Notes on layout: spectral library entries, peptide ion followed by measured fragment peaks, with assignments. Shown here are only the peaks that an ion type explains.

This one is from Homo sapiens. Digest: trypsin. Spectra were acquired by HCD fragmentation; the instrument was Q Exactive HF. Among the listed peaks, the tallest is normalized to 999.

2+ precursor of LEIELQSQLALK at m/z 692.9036
129.102(227) "y1-H2O"
130.086(333) "y1-NH3"
147.113(614) "y1"
215.139(650) "a2"
243.134(999) "b2"
331.234(133) "y3"
356.217(139) "b3"
444.319(112) "y4"
659.406(156) "y6"
787.467(250) "y7"
900.556(325) "y8"
1029.597(406) "y9"
1142.672(151) "y10"
Confidence: confident, 99%

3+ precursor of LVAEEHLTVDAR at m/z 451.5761
158.092(53) "y1-NH3"
175.119(127) "y1"
185.165(999) "a2"
213.160(535) "b2"
246.156(179) "y2"
467.189(39) "AEEH internal"
561.298(97) "y5"
570.787(52) "y10 2+"
674.382(150) "y6"
Confidence: confident, 99%